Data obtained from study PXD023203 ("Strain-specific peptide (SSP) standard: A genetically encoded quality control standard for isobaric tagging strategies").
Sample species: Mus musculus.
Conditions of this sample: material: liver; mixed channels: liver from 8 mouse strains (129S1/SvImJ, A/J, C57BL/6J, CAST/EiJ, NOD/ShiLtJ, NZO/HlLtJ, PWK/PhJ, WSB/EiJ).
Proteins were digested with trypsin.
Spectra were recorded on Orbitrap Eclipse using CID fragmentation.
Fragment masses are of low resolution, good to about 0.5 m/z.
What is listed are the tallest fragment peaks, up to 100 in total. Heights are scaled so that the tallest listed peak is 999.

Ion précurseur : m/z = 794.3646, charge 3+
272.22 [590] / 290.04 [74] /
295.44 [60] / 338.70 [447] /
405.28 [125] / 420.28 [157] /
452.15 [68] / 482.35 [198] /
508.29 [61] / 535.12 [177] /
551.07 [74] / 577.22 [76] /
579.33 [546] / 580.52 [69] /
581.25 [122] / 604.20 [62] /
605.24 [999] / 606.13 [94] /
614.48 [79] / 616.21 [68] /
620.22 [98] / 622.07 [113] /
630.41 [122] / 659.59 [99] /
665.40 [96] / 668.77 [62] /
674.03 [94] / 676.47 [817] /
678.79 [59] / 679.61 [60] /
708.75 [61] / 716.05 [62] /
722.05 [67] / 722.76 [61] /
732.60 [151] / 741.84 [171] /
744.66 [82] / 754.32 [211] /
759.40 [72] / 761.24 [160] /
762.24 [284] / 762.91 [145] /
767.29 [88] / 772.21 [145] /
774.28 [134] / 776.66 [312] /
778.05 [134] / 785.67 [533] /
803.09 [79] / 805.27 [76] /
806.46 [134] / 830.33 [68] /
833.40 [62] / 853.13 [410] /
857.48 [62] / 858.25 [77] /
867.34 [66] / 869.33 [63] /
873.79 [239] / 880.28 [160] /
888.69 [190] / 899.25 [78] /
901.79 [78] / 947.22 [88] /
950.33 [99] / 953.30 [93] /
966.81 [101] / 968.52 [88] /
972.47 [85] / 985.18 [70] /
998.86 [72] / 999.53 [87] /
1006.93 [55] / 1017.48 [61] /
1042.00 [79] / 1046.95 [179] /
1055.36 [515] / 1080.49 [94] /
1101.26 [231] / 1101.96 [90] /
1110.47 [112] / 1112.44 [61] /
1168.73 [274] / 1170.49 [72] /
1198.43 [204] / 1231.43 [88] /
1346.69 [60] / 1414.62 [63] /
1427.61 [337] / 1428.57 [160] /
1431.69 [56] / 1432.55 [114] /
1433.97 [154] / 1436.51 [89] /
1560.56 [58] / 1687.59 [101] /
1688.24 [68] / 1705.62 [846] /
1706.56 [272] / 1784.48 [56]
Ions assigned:
272.22,y2
338.70,y6++
482.35,y4
579.33,y5
580.52,y5 13C
605.24,b3
606.13,b3 13C
616.21,b10++
674.03,b11++
676.47,y6
759.40,b5
767.29,y14-H2O++
776.66,y14++
830.33,b6
853.13,b14++
901.79,b15++
950.33,b16++
953.30,y18++
998.86,b17++
1017.48,y9-H2O
1055.36,b18++
1231.43,b10
1346.69,b11
1436.51,y13
1705.62,b14
1706.56,b14 13C
Candidate: (tmtpro)-GDQPGAS(fo)GDNDDDEPPPLPR 75%; alternatively none of these 25%
Measured neutral mass: 2380.072 Da